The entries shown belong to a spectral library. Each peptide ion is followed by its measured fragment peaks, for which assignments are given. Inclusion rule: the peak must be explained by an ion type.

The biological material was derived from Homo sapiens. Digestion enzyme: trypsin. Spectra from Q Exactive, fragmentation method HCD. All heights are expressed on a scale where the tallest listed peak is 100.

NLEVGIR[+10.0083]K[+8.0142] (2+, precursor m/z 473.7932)
BEGIN PEAKS
102.0556 (10) imm(E)
137.1169 (12) y(1)-H2O
155.1285 (3) y(1)
200.1394 (100) a(2)
211.1075 (9) b(2)-NH3
228.1348 (32) b(2)
243.1349 (7) int(LE)
295.7090 (3) y(5)++
321.2331 (3) y(2)
351.2248 (7) y(6)-H2O++
357.1769 (17) b(3)
491.3422 (39) y(4)
590.4097 (50) y(5)
701.4403 (16) y(6)-H2O
719.4500 (61) y(6)
832.5397 (4) y(7)
END PEAKS
Confidence: 0.99

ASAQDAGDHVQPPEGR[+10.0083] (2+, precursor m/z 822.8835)
BEGIN PEAKS
101.0712 (5) imm(Q)
110.0715 (6) imm(H)
159.0764 (6) b(2)
185.1270 (5) y(1)
200.1027 (6) int(AQ)
212.1028 (6) b(3)-H2O
242.1481 (21) y(2)
244.0915 (4) int(QD)
315.1312 (6) int(AQD)
371.1901 (4) y(3)
455.1853 (3) b(5)-H2O
468.2422 (10) y(4)
473.1966 (5) b(5)
565.2961 (100) y(5)
586.7864 (7) y(11)++
675.3403 (4) y(6)-H2O
676.3260 (5) y(6)-NH3
693.3544 (19) y(6)
792.4255 (11) y(7)
814.3660 (5) prec-NH3++
825.3434 (5) a(9)
853.3430 (12) b(9)
929.4837 (17) y(8)
952.4110 (11) b(10)
1044.5032 (5) y(9)
1080.4689 (23) b(11)
1101.5342 (11) y(10)
1172.5771 (7) y(11)
1287.6050 (8) y(12)
END PEAKS
Confidence: 0.99